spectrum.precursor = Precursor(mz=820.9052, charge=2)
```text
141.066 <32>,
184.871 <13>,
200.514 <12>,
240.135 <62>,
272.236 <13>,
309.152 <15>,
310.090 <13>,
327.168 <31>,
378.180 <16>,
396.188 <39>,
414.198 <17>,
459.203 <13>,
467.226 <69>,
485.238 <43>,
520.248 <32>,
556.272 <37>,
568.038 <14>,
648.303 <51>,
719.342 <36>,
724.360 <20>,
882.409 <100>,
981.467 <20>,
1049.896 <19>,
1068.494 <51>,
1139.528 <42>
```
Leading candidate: GQTGTKSVFSQSGNSR (prob. 90%)
Backbone bonds with an ion: 5 of 15; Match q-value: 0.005; Organism: Homo sapiens
Matched peaks:
- y8, 882.409
- y10, 1068.494
- y6, 648.303
- b6-NH3, 556.272
- y14-H2O^2, 719.342
- y5, 520.248
- y9, 981.467

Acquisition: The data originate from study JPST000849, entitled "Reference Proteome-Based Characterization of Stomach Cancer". In terms of species, the sample is from Homo sapiens. Sample conditions: strain: MKN-74; material: cells; health: stomach cancer; fraction: fraction 7. The proteins had been digested by trypsin. Peptides were fragmented with HCD and the spectra were recorded on Q Exactive.